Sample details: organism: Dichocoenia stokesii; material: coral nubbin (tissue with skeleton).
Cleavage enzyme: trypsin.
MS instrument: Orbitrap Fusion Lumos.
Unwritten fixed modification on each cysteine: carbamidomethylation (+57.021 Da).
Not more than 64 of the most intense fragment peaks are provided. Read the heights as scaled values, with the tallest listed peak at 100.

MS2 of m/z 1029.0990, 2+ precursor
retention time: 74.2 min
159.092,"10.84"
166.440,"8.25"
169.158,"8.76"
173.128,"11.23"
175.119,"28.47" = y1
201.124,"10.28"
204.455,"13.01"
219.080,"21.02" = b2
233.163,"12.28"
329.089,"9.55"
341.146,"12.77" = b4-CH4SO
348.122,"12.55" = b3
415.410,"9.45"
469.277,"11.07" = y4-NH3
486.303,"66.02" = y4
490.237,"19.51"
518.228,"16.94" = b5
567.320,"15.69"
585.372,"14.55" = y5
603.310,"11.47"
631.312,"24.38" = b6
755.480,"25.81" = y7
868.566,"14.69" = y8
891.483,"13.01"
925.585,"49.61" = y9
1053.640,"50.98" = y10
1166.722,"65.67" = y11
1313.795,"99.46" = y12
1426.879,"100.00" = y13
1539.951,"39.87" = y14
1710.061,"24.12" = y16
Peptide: M(+15.99)AEGLLLFIQGLGLVPTLR (high)
Modified residues: oxidation on M1
Error: +3.9 ppm
Share of listed intensity explained: 82%
Backbone bonds with an ion: 13 of 18
Observed mass: 2056.183 Da
Residues the ladder does not order: M1-A2, G4-L5, G13-L14, P16-L18